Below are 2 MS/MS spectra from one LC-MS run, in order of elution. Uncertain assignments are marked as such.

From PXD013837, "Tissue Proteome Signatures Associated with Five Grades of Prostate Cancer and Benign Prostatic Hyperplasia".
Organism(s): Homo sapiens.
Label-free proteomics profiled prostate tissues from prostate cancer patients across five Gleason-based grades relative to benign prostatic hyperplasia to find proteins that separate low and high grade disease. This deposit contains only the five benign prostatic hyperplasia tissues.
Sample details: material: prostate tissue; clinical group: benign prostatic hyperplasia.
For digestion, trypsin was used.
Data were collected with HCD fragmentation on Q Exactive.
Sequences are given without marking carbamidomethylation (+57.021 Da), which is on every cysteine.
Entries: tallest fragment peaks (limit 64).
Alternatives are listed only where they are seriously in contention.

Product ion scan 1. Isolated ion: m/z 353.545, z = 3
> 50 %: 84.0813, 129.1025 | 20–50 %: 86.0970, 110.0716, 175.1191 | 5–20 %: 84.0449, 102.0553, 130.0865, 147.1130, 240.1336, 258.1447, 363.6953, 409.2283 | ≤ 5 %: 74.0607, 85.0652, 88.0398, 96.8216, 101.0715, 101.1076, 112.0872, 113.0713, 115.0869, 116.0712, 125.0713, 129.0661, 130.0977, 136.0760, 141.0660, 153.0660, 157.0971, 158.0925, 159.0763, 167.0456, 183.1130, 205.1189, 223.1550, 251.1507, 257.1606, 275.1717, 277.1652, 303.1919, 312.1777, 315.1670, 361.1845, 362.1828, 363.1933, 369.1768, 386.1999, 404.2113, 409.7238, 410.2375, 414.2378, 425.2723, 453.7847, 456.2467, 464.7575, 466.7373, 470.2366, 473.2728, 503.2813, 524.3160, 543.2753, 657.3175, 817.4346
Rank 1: IKGEKVEQK
Match confidence: 95%
Explained intensity: 71%; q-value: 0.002; Protein match: Caldesmon (CALD1, Q05682); Protein's organism: Homo sapiens; Neutral mass: 1057.613 Da
Identified fragments: immonium K-NH3 (84.0813), y1-H2O (129.1025), immonium L/I (86.0970), immonium E-H2O (84.0449), immonium E (102.0553), y7 2+ (409.2283), y1 (147.1130), y1-NH3 (130.0865), y2-NH3 (258.1447), y4 (503.2813), immonium K (101.1076), y2 (275.1717), y3-H2O (386.1999), y7 (817.4346), y2-H2O (257.1606), b4-H2O (410.2375), y8 2+ (473.2728), int(GEKV) (414.2378), immonium Q (101.0715), y1 2+ (74.0607), y8-NH3 2+ (464.7575), y3 (404.2113), int(KGE) (315.1670)

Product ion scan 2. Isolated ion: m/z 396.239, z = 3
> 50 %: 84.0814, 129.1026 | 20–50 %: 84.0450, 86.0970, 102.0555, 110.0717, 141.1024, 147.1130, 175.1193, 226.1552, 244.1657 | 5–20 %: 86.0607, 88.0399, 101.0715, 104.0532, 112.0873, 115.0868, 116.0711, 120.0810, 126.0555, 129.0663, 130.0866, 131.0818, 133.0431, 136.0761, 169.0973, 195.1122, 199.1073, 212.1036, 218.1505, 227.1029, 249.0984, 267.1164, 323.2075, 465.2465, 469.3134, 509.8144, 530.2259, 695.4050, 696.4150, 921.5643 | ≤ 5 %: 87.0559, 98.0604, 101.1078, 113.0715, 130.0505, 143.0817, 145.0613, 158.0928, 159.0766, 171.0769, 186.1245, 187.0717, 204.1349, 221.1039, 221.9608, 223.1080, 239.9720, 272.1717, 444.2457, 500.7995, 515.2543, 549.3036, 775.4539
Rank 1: unknown
Neutral mass: 1185.695 Da